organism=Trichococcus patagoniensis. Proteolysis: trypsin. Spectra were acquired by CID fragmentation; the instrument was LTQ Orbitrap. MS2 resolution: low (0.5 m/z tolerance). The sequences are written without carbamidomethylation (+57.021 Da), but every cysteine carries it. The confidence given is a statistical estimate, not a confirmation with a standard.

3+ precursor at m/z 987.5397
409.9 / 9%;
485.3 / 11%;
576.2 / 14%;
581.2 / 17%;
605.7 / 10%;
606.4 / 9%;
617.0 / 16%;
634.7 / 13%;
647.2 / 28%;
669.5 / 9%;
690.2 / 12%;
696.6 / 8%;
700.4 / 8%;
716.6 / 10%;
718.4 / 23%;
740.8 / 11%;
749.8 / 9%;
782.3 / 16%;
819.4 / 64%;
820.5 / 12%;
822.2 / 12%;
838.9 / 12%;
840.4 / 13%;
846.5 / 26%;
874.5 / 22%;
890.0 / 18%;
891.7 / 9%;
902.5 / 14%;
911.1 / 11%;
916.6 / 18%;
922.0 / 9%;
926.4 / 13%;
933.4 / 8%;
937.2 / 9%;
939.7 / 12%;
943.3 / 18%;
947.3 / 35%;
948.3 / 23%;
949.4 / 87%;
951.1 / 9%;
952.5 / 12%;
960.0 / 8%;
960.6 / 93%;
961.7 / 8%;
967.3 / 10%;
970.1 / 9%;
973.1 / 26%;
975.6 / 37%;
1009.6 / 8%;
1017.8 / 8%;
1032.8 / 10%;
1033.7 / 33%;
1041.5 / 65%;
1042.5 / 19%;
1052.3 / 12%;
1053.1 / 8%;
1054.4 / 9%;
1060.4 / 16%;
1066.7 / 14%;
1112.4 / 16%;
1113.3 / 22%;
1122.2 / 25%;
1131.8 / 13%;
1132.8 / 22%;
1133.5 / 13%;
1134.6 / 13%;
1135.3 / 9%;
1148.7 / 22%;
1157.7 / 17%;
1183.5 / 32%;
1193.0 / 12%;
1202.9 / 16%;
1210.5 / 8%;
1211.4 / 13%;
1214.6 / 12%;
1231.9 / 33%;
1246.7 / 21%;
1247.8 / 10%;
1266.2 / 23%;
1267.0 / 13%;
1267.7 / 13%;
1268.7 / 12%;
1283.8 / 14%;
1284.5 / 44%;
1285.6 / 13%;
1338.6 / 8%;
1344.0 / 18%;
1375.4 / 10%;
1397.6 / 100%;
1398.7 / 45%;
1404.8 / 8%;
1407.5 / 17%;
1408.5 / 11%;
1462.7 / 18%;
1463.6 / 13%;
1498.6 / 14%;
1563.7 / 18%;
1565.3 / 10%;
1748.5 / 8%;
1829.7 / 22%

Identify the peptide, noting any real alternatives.
DVLVIRTEDAATITSEDALKTAALSTQK
Confidence in the match: almost certain

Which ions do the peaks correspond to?
y5 (576.2), y6 (647.2), b6 (696.6), y7-H2O (700.4), y7 (718.4), y15(2+) (782.3), y8 (819.4), y8 M+1 (820.5), y16(2+) (838.9), b8 (926.4), y9 (947.3), y9 M+1 (948.3), y27(3+) (949.4), b18(2+) (951.1), y19(2+) (960.6), y20(2+) (1017.8), b9 (1041.5), b9 M+1 (1042.5), y10 (1060.4), b10 (1112.4), b21(2+) (1122.2), b22-H2O(2+) (1148.7), b22(2+) (1157.7), b11 (1183.5), b23(2+) (1193.0), y23(2+) (1211.4), y12 (1246.7), y12 M+1 (1247.8), y24(2+) (1267.7), b12 (1284.5), b12 M+1 (1285.6), b26(2+) (1344.0), y13 (1375.4), b13 (1397.6), b13 M+1 (1398.7), b27(2+) (1407.5), y14 (1462.7), y14 M+1 (1463.6), b14 (1498.6), y15 (1563.7), b17 (1829.7)

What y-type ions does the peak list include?
y5, y6, y7, y8, y9, y10, y12, y13, y14, y15, y16, y19, y20, y23, y24 and y27.

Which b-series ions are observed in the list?
b6, b8, b9, b10, b11, b12, b13, b14, b17, b18, b21, b22, b23, b26 and b27.

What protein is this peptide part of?
Amino acid ABC transporter substrate-binding protein (PAAT family) (C8U37_11459, A0A2T5IHJ0), residues 141 to 168.

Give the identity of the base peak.
m/z 1397.6 is assigned as b13, that is, the first 13 residues (DVLVIRTEDAATI), charge 1+.